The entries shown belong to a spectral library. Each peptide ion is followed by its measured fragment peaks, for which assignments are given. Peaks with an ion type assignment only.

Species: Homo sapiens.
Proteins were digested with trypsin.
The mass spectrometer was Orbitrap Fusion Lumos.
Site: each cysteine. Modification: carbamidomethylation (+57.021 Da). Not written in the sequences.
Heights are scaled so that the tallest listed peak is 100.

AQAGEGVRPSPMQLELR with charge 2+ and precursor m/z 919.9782
158.0922	13	y1-NH3+
175.1184	81	y1+
183.0759	15	b2-NH3+
200.1025	25	b2+
271.1756	17	y2-NH3+
288.2028	86	y2+
613.2856	14	b7+
691.8820	58	y12++
767.3878	14	b15-H2O++
769.3976	31	b8+
886.4885	14	y7+
910.9757	16	precursor-H2O++
911.4755	47	precursor-NH3++
1070.5715	100	y9+
1209.6322	27	y10-NH3+
1309.6449	14	b13+
1365.7428	21	y12-NH3+
1551.7678	73	b15+
1622.8468	15	y15-NH3+
Confidence in the match: 0.99